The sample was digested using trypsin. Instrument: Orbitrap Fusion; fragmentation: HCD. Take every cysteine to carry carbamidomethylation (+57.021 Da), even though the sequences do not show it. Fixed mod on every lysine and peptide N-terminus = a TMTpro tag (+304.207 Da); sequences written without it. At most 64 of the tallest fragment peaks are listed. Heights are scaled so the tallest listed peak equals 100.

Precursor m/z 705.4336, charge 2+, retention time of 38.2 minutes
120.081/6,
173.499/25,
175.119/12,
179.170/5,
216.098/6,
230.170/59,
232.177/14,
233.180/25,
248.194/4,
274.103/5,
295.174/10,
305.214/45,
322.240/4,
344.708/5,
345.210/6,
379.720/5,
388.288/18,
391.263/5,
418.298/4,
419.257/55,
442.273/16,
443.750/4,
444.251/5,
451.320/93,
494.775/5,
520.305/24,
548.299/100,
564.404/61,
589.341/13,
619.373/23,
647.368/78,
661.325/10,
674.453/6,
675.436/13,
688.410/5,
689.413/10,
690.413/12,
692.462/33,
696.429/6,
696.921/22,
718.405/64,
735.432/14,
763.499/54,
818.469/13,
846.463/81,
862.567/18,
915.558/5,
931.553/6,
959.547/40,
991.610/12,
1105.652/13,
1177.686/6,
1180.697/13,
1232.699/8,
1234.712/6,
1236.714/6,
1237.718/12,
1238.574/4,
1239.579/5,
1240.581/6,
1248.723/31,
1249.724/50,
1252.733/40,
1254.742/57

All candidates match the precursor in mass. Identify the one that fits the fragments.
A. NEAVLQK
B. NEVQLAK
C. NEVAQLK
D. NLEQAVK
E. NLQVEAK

C fits best.

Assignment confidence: near certain
Labelled peaks: 305.214 = cleaved tag | 391.263 = a1 | 419.257 = b1 | 451.320 = y1 | 520.305 = a2 | 548.299 = b2 | 564.404 = y2 | 619.373 = a3 | 647.368 = b3 | 674.453 = y3-H2O | 675.436 = y3-NH3 | 690.413 = a4 | 692.462 = y3 | 696.429 = precursor-H2O 2+ | 696.921 = precursor-NH3 2+ | 718.405 = b4 | 763.499 = y4 | 818.469 = a5 | 846.463 = b5 | 862.567 = y5 | 931.553 = a6 | 959.547 = b6 | 991.610 = y6